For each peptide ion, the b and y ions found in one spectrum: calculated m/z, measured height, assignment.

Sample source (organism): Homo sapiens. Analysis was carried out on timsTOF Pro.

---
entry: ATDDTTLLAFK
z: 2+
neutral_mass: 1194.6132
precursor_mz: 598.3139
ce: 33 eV
mz: [294.181, 365.218, 403.146, 478.302, 504.194, 591.386, 605.241, 692.434, 793.482, 908.509, 1023.536, 1124.583]
y: [43, 46, 61, 35, 44, 35, 100, 44, 55, 30, 34, 40]
annotation: ["y2", "y3", "b4", "y4", "b5", "y5", "b6", "y6", "y7", "y8", "y9", "y10"]

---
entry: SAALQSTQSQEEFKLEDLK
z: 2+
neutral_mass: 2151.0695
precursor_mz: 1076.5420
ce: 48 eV
mz: [230.114, 260.197, 375.224, 471.256, 504.266, 745.445, 1021.556, 1365.690]
y: [98, 100, 69, 67, 56, 41, 39, 53]
annotation: ["b3", "y2", "y3", "b5", "y4", "y6", "y8", "y11"]

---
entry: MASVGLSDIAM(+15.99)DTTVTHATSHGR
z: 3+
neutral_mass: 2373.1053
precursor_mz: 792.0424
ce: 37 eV
mz: [290.117, 389.185, 446.207, 628.316, 715.328, 765.375, 807.389, 866.423, 908.418, 909.424, 965.491, 993.471, 1043.005, 1086.521, 1100.504, 1282.613]
y: [78, 61, 82, 100, 60, 43, 84, 62, 59, 53, 57, 47, 62, 63, 36, 41]
annotation: ["b3", "b4", "b5", "y6", "y13 2+", "y7", "y15 2+", "y8", "y17 2+", "b18 2+", "y9", "y19 2+", "y20 2+", "y21 2+", "b22 2+", "y12"]

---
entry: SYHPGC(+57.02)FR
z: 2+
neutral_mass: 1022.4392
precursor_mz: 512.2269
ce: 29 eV
mz: [251.103, 322.187, 388.162, 539.240, 636.292, 773.351]
y: [21, 21, 18, 18, 100, 17]
annotation: ["b2", "y2", "b3", "y4", "y5", "y6"]

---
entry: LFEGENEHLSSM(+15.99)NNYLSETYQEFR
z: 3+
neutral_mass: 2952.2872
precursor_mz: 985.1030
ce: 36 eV
mz: [451.230, 579.289, 725.336, 742.352, 752.822, 809.844, 819.352, 843.400, 891.375, 899.391, 942.907, 947.917, 956.411, 972.442, 991.433, 999.449, 1059.474, 1069.495, 1172.558, 1243.559, 1252.040, 1282.553, 1347.075]
y: [13, 26, 40, 22, 4, 62, 41, 36, 48, 5, 45, 74, 27, 45, 100, 47, 52, 54, 16, 17, 40, 27, 36]
annotation: ["y3", "y4", "y11 2+", "y5", "b13 2+", "b14 2+", "b7", "y6", "b15 2+", "y14 2+", "y15 2+", "b16 2+", "b8", "y7", "b17 2+", "y16 2+", "y8", "b9", "y9", "b11", "b21 2+", "y21 2+", "y22 2+"]

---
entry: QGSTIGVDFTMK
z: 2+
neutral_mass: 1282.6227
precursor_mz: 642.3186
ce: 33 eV
mz: [487.251, 526.269, 641.296, 740.365, 797.386, 910.470, 1011.518, 1098.550]
y: [79, 72, 94, 73, 74, 69, 89, 100]
annotation: ["b5", "y4", "y5", "y6", "y7", "y8", "y9", "y10"]

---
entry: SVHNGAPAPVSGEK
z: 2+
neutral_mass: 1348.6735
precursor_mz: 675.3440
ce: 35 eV
mz: [324.167, 333.177, 420.209, 438.210, 495.231, 519.277, 566.268, 616.330, 734.358, 784.420, 831.411, 855.457, 912.479, 1026.521, 1203.575]
y: [100, 60, 53, 41, 33, 63, 76, 46, 56, 68, 66, 39, 54, 34, 45]
annotation: ["b3", "y3", "y4", "b4", "b5", "y5", "b6", "y6", "b8", "y8", "b9", "y9", "y10", "y11", "b13"]

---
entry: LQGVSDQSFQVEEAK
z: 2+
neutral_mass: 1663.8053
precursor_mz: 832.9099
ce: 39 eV
mz: [299.171, 476.235, 575.304, 600.299, 703.362, 728.357, 815.389, 850.430, 937.463, 1065.521, 1180.548, 1267.580, 1423.670]
y: [75, 74, 42, 52, 58, 53, 38, 97, 38, 46, 100, 55, 90]
annotation: ["b3", "y4", "y5", "b6", "y6", "b7", "b8", "y7", "y8", "y9", "y10", "y11", "y13"]